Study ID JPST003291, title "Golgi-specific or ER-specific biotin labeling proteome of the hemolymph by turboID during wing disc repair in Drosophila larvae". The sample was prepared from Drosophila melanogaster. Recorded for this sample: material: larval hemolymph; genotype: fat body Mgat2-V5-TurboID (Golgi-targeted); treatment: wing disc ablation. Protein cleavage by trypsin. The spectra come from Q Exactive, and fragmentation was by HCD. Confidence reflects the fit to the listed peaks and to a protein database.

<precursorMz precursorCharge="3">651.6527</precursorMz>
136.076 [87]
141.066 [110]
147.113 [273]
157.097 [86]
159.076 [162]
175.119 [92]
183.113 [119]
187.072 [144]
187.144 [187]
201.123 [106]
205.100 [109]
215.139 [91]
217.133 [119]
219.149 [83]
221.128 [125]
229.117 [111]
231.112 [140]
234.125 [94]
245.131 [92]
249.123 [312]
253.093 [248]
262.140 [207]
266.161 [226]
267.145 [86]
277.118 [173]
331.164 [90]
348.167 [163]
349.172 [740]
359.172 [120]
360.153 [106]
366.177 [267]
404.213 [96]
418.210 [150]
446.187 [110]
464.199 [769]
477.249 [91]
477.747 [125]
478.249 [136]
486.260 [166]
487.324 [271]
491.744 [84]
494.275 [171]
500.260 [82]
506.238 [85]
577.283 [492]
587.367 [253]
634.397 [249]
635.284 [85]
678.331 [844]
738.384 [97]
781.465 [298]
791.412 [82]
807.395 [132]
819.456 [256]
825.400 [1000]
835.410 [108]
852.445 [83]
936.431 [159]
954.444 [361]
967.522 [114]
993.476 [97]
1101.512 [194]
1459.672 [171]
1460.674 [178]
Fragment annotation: 147.113 [y1] | 187.144 [int(TI-CO)] | 201.123 [a2] | 215.139 [int(TI)] | 217.133 [int(PF-CO)] | 221.128 [int(FT-CO)] | 229.117 [b2] | 231.112 [int(FT-H2O)] | 245.131 [int(PF)] | 249.123 [int(FT)] | 253.093 [int(N(deam)H)] | 262.140 [y2] | 266.161 [int(HK)] | 277.118 [int(FE)] | 331.164 [y3-H2O] | 348.167 [b3-H2O] | 349.172 [y3] | 359.172 [int(PFN)] | 366.177 [b3] | 418.210 [b7-NH3^2] | 446.187 [y4-H2O] | 464.199 [y4] | 477.249 [b4-NH3] | 491.744 [b8-NH3^2] | 494.275 [b4] | 500.260 [b8^2] | 506.238 [int(PFNF)] | 577.283 [y5] | 635.284 [int(PFNFE)] | 678.331 [y6] | 807.395 [y7-H2O] | 825.400 [y7] | 835.410 [b7-NH3] | 852.445 [b7] | 936.431 [y8-H2O] | 954.444 [y8] | 1101.512 [y9] | 1459.672 [y12] | 1460.674 [y12 M+1]
Best hit: LN(deam)HKPFNFEFTIDSDK
Confidence: fairly confident
Modified residues: deamidation on N2; Elemental formula: C90H129N21O28; Calculated monoisotopic mass: 1951.9316 Da; Cleavages seen: 12 of 15; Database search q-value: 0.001; Taxon: Drosophila melanogaster; Order not fixed by the main ion series: L1-N2, P5-N7